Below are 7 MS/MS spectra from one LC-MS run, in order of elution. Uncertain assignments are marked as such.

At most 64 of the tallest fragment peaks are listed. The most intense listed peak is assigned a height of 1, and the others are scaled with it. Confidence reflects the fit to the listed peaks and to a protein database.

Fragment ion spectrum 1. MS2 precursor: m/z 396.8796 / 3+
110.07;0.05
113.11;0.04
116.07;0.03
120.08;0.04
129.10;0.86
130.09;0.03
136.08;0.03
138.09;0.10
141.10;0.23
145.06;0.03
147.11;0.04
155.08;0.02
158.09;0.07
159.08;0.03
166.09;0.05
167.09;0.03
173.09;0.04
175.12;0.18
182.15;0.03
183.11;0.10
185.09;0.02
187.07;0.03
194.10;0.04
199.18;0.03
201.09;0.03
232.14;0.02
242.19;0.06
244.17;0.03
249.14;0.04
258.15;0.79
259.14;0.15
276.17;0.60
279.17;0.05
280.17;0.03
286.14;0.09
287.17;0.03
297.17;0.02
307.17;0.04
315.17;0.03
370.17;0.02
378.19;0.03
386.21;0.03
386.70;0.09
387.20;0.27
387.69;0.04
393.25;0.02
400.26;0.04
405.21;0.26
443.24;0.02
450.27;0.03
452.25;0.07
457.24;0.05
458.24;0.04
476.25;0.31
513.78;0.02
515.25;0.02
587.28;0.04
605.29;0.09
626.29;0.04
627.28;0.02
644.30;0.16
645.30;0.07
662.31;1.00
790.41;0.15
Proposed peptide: [+57.0215]-DIIKGEAETR
P(correct): 60%
Alternative assignments: D[+57.0215]IIKGEAETR (15%)
Ions assigned for the leading candidate:
110.07;0.05 = ?
113.11;0.04 = ?
116.07;0.03 = ?
120.08;0.04 = ?
129.10;0.86 = ?
130.09;0.03 = ?
136.08;0.03 = ?
138.09;0.10 = ?
141.10;0.23 = ?
145.06;0.03 = a1
147.11;0.04 = ?
155.08;0.02 = ?
158.09;0.07 = y1-NH3
159.08;0.03 = internal-GE-CO
166.09;0.05 = ?
167.09;0.03 = ?
173.09;0.04 = internal-EA-CO
175.12;0.18 = y1
182.15;0.03 = ?
183.11;0.10 = ?
185.09;0.02 = ?
187.07;0.03 = internal-GE
194.10;0.04 = y3-H2O++
199.18;0.03 = ?
201.09;0.03 = internal-EA
232.14;0.02 = ?
242.19;0.06 = internal-IK
244.17;0.03 = ?
249.14;0.04 = ?
258.15;0.79 = a2
259.14;0.15 = ?
276.17;0.60 = y2
279.17;0.05 = ?
280.17;0.03 = ?
286.14;0.09 = b2
287.17;0.03 = ?
297.17;0.02 = ?
307.17;0.04 = ?
315.17;0.03 = internal-KGE
370.17;0.02 = ?
378.19;0.03 = ?
386.21;0.03 = internal-KGEA
386.70;0.09 = y7-H2O++
387.20;0.27 = y3-H2O
387.69;0.04 = ?
393.25;0.02 = ?
400.26;0.04 = ?
405.21;0.26 = y3
443.24;0.02 = y8-H2O++
450.27;0.03 = ?
452.25;0.07 = y8++
457.24;0.05 = ?
458.24;0.04 = y4-H2O
476.25;0.31 = y4
513.78;0.02 = ?
515.25;0.02 = ?
587.28;0.04 = y5-H2O
605.29;0.09 = y5
626.29;0.04 = ?
627.28;0.02 = ?
644.30;0.16 = y6-H2O
645.30;0.07 = ?
662.31;1.00 = y6
790.41;0.15 = y7

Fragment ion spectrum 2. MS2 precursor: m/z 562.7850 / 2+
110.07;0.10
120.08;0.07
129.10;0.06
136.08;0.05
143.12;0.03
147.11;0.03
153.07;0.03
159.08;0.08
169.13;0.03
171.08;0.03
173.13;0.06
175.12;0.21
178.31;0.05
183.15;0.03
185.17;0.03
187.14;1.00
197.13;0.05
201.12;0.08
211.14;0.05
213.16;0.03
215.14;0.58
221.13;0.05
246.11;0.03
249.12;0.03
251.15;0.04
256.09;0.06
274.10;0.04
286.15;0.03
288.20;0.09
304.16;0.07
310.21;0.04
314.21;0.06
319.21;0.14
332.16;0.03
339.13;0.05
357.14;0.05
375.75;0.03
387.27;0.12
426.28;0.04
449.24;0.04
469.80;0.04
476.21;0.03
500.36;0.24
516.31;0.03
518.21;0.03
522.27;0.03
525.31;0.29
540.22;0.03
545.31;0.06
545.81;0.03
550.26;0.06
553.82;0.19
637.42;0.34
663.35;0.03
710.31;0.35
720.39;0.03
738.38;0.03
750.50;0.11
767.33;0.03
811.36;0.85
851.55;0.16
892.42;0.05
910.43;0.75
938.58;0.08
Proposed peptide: TLVTFSD[+57.0215]ER
P(correct): 75%
Alternative assignments: n/a
Ions assigned:
110.07;0.10 = ?
120.08;0.07 = Imm-F
129.10;0.06 = ?
136.08;0.05 = ?
143.12;0.03 = ?
147.11;0.03 = ?
153.07;0.03 = ?
159.08;0.08 = ?
169.13;0.03 = ?
171.08;0.03 = ?
173.13;0.06 = internal-VT-CO
175.12;0.21 = y1
178.31;0.05 = ?
183.15;0.03 = ?
185.17;0.03 = internal-LV-CO
187.14;1.00 = a2
197.13;0.05 = b2-H2O
201.12;0.08 = internal-VT
211.14;0.05 = ?
213.16;0.03 = internal-LV
215.14;0.58 = b2
221.13;0.05 = internal-TF-CO
246.11;0.03 = ?
249.12;0.03 = internal-TF
251.15;0.04 = ?
256.09;0.06 = ?
274.10;0.04 = ?
286.15;0.03 = y2-H2O
288.20;0.09 = ?
304.16;0.07 = y2
310.21;0.04 = ?
314.21;0.06 = b3
319.21;0.14 = ?
332.16;0.03 = ?
339.13;0.05 = ?
357.14;0.05 = ?
375.75;0.03 = ?
387.27;0.12 = ?
426.28;0.04 = ?
449.24;0.04 = ?
469.80;0.04 = ?
476.21;0.03 = y3
500.36;0.24 = ?
516.31;0.03 = ?
518.21;0.03 = ?
522.27;0.03 = ?
525.31;0.29 = ?
540.22;0.03 = ?
545.31;0.06 = ?
545.81;0.03 = ?
550.26;0.06 = ?
553.82;0.19 = ?
637.42;0.34 = ?
663.35;0.03 = ?
710.31;0.35 = y5
720.39;0.03 = ?
738.38;0.03 = ?
750.50;0.11 = ?
767.33;0.03 = ?
811.36;0.85 = y6
851.55;0.16 = ?
892.42;0.05 = y7-H2O
910.43;0.75 = y7
938.58;0.08 = ?

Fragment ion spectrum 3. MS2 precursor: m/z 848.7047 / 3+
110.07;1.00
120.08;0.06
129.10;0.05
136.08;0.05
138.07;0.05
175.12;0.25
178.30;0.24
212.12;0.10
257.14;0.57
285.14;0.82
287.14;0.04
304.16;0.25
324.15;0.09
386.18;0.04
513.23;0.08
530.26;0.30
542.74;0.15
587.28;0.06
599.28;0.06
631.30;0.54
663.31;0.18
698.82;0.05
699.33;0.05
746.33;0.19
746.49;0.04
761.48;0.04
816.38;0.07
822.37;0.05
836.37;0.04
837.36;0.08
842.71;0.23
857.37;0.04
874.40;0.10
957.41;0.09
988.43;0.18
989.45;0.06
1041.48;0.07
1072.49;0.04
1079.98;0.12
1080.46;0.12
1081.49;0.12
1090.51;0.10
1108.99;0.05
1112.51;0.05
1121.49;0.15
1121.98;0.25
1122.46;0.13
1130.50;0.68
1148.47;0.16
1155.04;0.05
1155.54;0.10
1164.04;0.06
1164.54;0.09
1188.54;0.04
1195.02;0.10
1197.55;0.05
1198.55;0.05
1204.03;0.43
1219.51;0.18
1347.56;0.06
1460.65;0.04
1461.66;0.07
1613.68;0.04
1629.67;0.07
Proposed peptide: HFTGY[+79.9663]RIELQAC[+57.0215]NQDTPEER
P(correct): 98%
Alternative assignments: n/a
Ions assigned:
110.07;1.00 = Imm-H
120.08;0.06 = Imm-F
129.10;0.05 = ?
136.08;0.05 = Imm-Y
138.07;0.05 = ?
175.12;0.25 = y1
178.30;0.24 = ?
212.12;0.10 = ?
257.14;0.57 = a2
285.14;0.82 = b2
287.14;0.04 = y2-NH3
304.16;0.25 = y2
324.15;0.09 = ?
386.18;0.04 = b3
513.23;0.08 = y4-NH3
530.26;0.30 = y4
542.74;0.15 = b8++
587.28;0.06 = ?
599.28;0.06 = b9++
631.30;0.54 = y5
663.31;0.18 = b10++
698.82;0.05 = b11++
699.33;0.05 = b11++ iso1
746.33;0.19 = y6
746.49;0.04 = ?
761.48;0.04 = ?
816.38;0.07 = ?
822.37;0.05 = ?
836.37;0.04 = ?
837.36;0.08 = ?
842.71;0.23 = precursor-H2O+++
857.37;0.04 = y7-NH3
874.40;0.10 = y7
957.41;0.09 = b15++
988.43;0.18 = y8
989.45;0.06 = ?
1041.48;0.07 = ?
1072.49;0.04 = ?
1079.98;0.12 = y17++
1080.46;0.12 = ?
1081.49;0.12 = ?
1090.51;0.10 = ?
1108.99;0.05 = ?
1112.51;0.05 = ?
1121.49;0.15 = y18-H2O++
1121.98;0.25 = y18-NH3++
1122.46;0.13 = ?
1130.50;0.68 = y18++
1148.47;0.16 = y9
1155.04;0.05 = ?
1155.54;0.10 = ?
1164.04;0.06 = ?
1164.54;0.09 = ?
1188.54;0.04 = ?
1195.02;0.10 = y19-H2O++
1197.55;0.05 = b9
1198.55;0.05 = b9 iso1
1204.03;0.43 = y19++
1219.51;0.18 = y10
1347.56;0.06 = y11
1460.65;0.04 = y12
1461.66;0.07 = y12 iso1
1613.68;0.04 = ?
1629.67;0.07 = ?

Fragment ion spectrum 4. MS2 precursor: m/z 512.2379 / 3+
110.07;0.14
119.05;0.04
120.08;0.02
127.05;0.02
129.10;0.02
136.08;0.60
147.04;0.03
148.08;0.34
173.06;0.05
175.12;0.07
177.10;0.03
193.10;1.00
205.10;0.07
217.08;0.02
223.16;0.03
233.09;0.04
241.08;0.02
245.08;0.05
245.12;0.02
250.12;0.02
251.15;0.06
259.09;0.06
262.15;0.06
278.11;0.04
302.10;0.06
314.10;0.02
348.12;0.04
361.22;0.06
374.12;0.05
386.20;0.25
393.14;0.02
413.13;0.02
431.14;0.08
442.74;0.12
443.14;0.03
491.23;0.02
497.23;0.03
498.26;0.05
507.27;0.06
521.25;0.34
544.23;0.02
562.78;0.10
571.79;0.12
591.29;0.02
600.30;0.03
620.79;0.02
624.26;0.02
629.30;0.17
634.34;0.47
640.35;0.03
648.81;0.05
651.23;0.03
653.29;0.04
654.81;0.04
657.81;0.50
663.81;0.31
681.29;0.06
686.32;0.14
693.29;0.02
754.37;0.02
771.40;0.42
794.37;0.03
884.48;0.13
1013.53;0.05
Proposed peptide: [+57.0215]-YGDEELHLC[+57.0215]VSR
P(correct): 55%
Alternative assignments: YGD[+57.0215]EELHLC[+57.0215]VSR (15%)
Ions assigned for the leading candidate:
110.07;0.14 = Imm-H
119.05;0.04 = ?
120.08;0.02 = ?
127.05;0.02 = ?
129.10;0.02 = ?
136.08;0.60 = Imm-Y
147.04;0.03 = ?
148.08;0.34 = ?
173.06;0.05 = internal-GD
175.12;0.07 = y1
177.10;0.03 = ?
193.10;1.00 = a1
205.10;0.07 = ?
217.08;0.02 = internal-DE-CO
223.16;0.03 = internal-LH-CO
233.09;0.04 = ?
241.08;0.02 = internal-EE-H2O
245.08;0.05 = internal-DE
245.12;0.02 = y2-NH3
250.12;0.02 = a2
251.15;0.06 = internal-LH
259.09;0.06 = internal-EE
262.15;0.06 = y2
278.11;0.04 = b2
302.10;0.06 = internal-GDE
314.10;0.02 = ?
348.12;0.04 = ?
361.22;0.06 = y3
374.12;0.05 = internal-DEE
386.20;0.25 = y6++
393.14;0.02 = b3
413.13;0.02 = ?
431.14;0.08 = internal-GDEE
442.74;0.12 = y7++
443.14;0.03 = ?
491.23;0.02 = ?
497.23;0.03 = ?
498.26;0.05 = y8-H2O++
507.27;0.06 = y8++
521.25;0.34 = y4
544.23;0.02 = ?
562.78;0.10 = y9-H2O++
571.79;0.12 = y9++
591.29;0.02 = ?
600.30;0.03 = ?
620.79;0.02 = y10-NH3++
624.26;0.02 = ?
629.30;0.17 = y10++
634.34;0.47 = y5
640.35;0.03 = ?
648.81;0.05 = y11-H2O++
651.23;0.03 = b5
653.29;0.04 = ?
654.81;0.04 = ?
657.81;0.50 = y11++
663.81;0.31 = ?
681.29;0.06 = ?
686.32;0.14 = ?
693.29;0.02 = ?
754.37;0.02 = y6-NH3
771.40;0.42 = y6
794.37;0.03 = ?
884.48;0.13 = y7
1013.53;0.05 = y8

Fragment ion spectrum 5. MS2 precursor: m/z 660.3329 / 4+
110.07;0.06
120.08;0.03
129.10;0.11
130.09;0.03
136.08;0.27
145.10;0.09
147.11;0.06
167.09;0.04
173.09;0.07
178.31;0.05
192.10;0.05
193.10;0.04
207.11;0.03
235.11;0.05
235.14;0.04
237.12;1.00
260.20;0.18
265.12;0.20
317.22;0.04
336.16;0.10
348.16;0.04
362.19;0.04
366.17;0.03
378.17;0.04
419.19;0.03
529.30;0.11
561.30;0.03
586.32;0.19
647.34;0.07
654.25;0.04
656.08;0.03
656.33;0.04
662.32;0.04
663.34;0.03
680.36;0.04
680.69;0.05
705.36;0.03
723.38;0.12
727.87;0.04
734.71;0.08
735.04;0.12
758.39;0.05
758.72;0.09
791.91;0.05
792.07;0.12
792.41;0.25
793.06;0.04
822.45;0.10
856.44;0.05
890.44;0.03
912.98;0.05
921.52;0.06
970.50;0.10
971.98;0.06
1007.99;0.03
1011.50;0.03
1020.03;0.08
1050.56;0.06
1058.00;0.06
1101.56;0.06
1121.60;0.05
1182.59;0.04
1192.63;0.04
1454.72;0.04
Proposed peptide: TYTAYVDLEKDFAAEVVHPGD[+57.0215]LK
P(correct): 55%
Alternative assignments: TYTAYVDLEKDFAAEVVH[+57.0215]PGDLK (15%)
Ions assigned for the leading candidate:
110.07;0.06 = Imm-H
120.08;0.03 = Imm-F
129.10;0.11 = y1-H2O
130.09;0.03 = y1-NH3
136.08;0.27 = Imm-Y
145.10;0.09 = internal-TA-CO
147.11;0.06 = y1
167.09;0.04 = ?
173.09;0.07 = internal-TA
178.31;0.05 = ?
192.10;0.05 = ?
193.10;0.04 = ?
207.11;0.03 = internal-AY-CO
235.11;0.05 = internal-AY
235.14;0.04 = ?
237.12;1.00 = a2
260.20;0.18 = y2
265.12;0.20 = b2
317.22;0.04 = ?
336.16;0.10 = internal-YTA
348.16;0.04 = b3-H2O
362.19;0.04 = y6++
366.17;0.03 = b3
378.17;0.04 = internal-YVD
419.19;0.03 = b4-H2O
529.30;0.11 = ?
561.30;0.03 = y10++
586.32;0.19 = y5
647.34;0.07 = y17+++
654.25;0.04 = ?
656.08;0.03 = precursor-NH3++++
656.33;0.04 = precursor-NH3++++ iso1
662.32;0.04 = ?
663.34;0.03 = ?
680.36;0.04 = y18+++
680.69;0.05 = y18+++ iso1
705.36;0.03 = y6-H2O
723.38;0.12 = y6
727.87;0.04 = y13++
734.71;0.08 = y19+++
735.04;0.12 = y19+++ iso1
758.39;0.05 = y20+++
758.72;0.09 = y20+++ iso1
791.91;0.05 = y14++
792.07;0.12 = y21+++
792.41;0.25 = y21+++ iso1
793.06;0.04 = ?
822.45;0.10 = y7
856.44;0.05 = y15++
890.44;0.03 = ?
912.98;0.05 = y16++
921.52;0.06 = y8
970.50;0.10 = y17++
971.98;0.06 = ?
1007.99;0.03 = ?
1011.50;0.03 = ?
1020.03;0.08 = y18++
1050.56;0.06 = y9
1058.00;0.06 = ?
1101.56;0.06 = y19++
1121.60;0.05 = y10
1182.59;0.04 = ?
1192.63;0.04 = y11
1454.72;0.04 = y13

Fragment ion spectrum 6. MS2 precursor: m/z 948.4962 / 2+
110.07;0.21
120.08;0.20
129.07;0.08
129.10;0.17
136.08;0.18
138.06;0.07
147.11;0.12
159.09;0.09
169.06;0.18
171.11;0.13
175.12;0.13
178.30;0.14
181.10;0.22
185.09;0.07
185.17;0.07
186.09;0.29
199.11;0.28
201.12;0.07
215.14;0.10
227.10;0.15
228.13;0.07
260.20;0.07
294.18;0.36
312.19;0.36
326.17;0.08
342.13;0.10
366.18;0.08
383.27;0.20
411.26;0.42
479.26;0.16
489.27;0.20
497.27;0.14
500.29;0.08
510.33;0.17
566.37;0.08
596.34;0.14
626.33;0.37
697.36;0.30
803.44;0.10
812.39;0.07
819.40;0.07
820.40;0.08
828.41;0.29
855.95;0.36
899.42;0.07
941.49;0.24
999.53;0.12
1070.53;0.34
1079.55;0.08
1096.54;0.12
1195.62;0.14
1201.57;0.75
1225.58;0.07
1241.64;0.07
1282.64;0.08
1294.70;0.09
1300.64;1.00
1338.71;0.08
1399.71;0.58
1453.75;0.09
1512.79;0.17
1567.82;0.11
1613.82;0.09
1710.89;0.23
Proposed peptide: GQPTLVVMELMAHGD[+57.0215]LK
P(correct): 70%
Alternative assignments: n/a
Ions assigned:
110.07;0.21 = Imm-H
120.08;0.20 = ?
129.07;0.08 = ?
129.10;0.17 = y1-H2O
136.08;0.18 = ?
138.06;0.07 = ?
147.11;0.12 = y1
159.09;0.09 = ?
169.06;0.18 = b2-NH3
171.11;0.13 = internal-PT-CO
175.12;0.13 = ?
178.30;0.14 = ?
181.10;0.22 = internal-PT-H2O
185.09;0.07 = ?
185.17;0.07 = ?
186.09;0.29 = b2
199.11;0.28 = internal-PT
201.12;0.07 = ?
215.14;0.10 = internal-TL
227.10;0.15 = ?
228.13;0.07 = ?
260.20;0.07 = y2
294.18;0.36 = internal-PTL-H2O
312.19;0.36 = internal-PTL
326.17;0.08 = ?
342.13;0.10 = ?
366.18;0.08 = b4-H2O
383.27;0.20 = ?
411.26;0.42 = internal-PTLV
479.26;0.16 = b5-H2O
489.27;0.20 = y4
497.27;0.14 = b5
500.29;0.08 = ?
510.33;0.17 = internal-PTLVV
566.37;0.08 = ?
596.34;0.14 = b6
626.33;0.37 = y5
697.36;0.30 = y6
803.44;0.10 = ?
812.39;0.07 = ?
819.40;0.07 = ?
820.40;0.08 = ?
828.41;0.29 = y7
855.95;0.36 = y15++
899.42;0.07 = ?
941.49;0.24 = y8
999.53;0.12 = ?
1070.53;0.34 = y9
1079.55;0.08 = ?
1096.54;0.12 = ?
1195.62;0.14 = ?
1201.57;0.75 = y10
1225.58;0.07 = ?
1241.64;0.07 = ?
1282.64;0.08 = y11-H2O
1294.70;0.09 = ?
1300.64;1.00 = y11
1338.71;0.08 = ?
1399.71;0.58 = y12
1453.75;0.09 = ?
1512.79;0.17 = y13
1567.82;0.11 = ?
1613.82;0.09 = ?
1710.89;0.23 = y15

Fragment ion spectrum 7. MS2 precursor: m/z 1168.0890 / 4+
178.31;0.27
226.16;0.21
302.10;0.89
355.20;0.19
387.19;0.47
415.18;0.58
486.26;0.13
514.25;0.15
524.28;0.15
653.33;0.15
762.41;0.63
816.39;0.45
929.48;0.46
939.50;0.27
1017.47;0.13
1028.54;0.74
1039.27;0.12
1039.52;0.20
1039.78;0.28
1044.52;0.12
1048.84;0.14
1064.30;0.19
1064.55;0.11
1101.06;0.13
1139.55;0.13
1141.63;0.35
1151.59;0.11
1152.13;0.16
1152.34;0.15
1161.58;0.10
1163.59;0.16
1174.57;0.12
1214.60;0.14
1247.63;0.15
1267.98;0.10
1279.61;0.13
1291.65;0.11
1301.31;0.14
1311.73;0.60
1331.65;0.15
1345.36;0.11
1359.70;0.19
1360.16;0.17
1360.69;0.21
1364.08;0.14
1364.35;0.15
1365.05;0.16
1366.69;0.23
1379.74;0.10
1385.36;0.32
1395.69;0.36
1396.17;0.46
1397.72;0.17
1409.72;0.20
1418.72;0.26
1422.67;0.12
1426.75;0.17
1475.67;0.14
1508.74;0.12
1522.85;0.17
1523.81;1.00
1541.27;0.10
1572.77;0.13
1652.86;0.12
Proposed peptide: ADDIVGPVTHEIFENNVVHLM[+15.9949]WQEPKEPN[+0.9840]GLIVLYEVSYR at M+2
P(correct): 90%
Alternative assignments: n/a
Ions assigned:
178.31;0.27 = ?
226.16;0.21 = internal-PK
302.10;0.89 = b3
355.20;0.19 = internal-EPK
387.19;0.47 = a4
415.18;0.58 = b4
486.26;0.13 = a5
514.25;0.15 = b5
524.28;0.15 = y4
653.33;0.15 = y5
762.41;0.63 = y13++
816.39;0.45 = y6
929.48;0.46 = y7
939.50;0.27 = y16++
1017.47;0.13 = ?
1028.54;0.74 = y8
1039.27;0.12 = ?
1039.52;0.20 = ?
1039.78;0.28 = ?
1044.52;0.12 = ?
1048.84;0.14 = b27+++
1064.30;0.19 = ?
1064.55;0.11 = ?
1101.06;0.13 = ?
1139.55;0.13 = ?
1141.63;0.35 = y9
1151.59;0.11 = precursor-CH4SO++++
1152.13;0.16 = ?
1152.34;0.15 = ?
1161.58;0.10 = ?
1163.59;0.16 = ?
1174.57;0.12 = ?
1214.60;0.14 = ?
1247.63;0.15 = b12
1267.98;0.10 = ?
1279.61;0.13 = ?
1291.65;0.11 = ?
1301.31;0.14 = ?
1311.73;0.60 = y11
1331.65;0.15 = ?
1345.36;0.11 = ?
1359.70;0.19 = y22++
1360.16;0.17 = ?
1360.69;0.21 = ?
1364.08;0.14 = ?
1364.35;0.15 = ?
1365.05;0.16 = ?
1366.69;0.23 = ?
1379.74;0.10 = ?
1385.36;0.32 = y35+++
1395.69;0.36 = ?
1396.17;0.46 = ?
1397.72;0.17 = ?
1409.72;0.20 = y12-NH3
1418.72;0.26 = ?
1422.67;0.12 = ?
1426.75;0.17 = y12
1475.67;0.14 = ?
1508.74;0.12 = ?
1522.85;0.17 = ?
1523.81;1.00 = y13
1541.27;0.10 = ?
1572.77;0.13 = b27++
1652.86;0.12 = y14

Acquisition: Species of origin: Homo sapiens. FLAG-tagged insulin receptor expressed in HepG2 cells, anti-FLAG magnetic bead pulldown, on-bead trypsin digestion; data-dependent LC-MS/MS on Orbitrap Fusion Lumos with HCD, compared against synthetic standard peptides. The sample: strain: HepG2; material: cells; genotype: ectopic expression of FLAG-tagged insulin receptor; extract: anti-FLAG immunoprecipitation of insulin receptor, on-bead trypsin digest. The proteins had been digested by trypsin. Fragmentation: HCD; instrument: Orbitrap Fusion Lumos.